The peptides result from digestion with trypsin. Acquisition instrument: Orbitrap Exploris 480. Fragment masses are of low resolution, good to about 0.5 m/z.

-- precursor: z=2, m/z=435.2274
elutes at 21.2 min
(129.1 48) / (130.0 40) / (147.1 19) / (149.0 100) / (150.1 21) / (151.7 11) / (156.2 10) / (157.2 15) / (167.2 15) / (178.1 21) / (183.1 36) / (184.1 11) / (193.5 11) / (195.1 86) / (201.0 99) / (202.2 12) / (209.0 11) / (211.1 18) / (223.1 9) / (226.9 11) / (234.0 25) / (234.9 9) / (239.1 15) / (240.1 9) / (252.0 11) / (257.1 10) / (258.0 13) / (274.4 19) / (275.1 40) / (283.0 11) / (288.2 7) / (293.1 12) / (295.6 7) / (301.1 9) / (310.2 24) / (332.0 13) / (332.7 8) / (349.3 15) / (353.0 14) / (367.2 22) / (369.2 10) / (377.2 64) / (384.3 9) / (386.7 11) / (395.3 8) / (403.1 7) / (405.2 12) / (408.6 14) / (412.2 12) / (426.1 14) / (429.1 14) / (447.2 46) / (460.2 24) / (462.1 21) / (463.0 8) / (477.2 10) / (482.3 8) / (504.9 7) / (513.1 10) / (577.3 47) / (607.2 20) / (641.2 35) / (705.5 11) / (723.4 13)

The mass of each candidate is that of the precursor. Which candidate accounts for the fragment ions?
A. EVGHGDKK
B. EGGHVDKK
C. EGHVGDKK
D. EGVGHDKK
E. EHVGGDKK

Option A. Matched b and y ions per candidate: 6 for A, 3 for B, 4 for C, 4 for D and 4 for E.

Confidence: 0.99
Fragment matches: 147.1 -> y1+ | 275.1 -> y2+ | 447.2 -> y4+ | 641.2 -> y6+ | 129.1 -> y1-H2O+ | 257.1 -> y2-H2O+ | 211.1 -> b2-H2O+ | 405.2 -> b4-H2O+ | 462.1 -> b5-H2O+ | 201.0 -> a2+ | 258.0 -> a3+ or y2-NH3+ | 426.1 -> parent-H2O++ | 463.0 -> b5-H2O+ M+1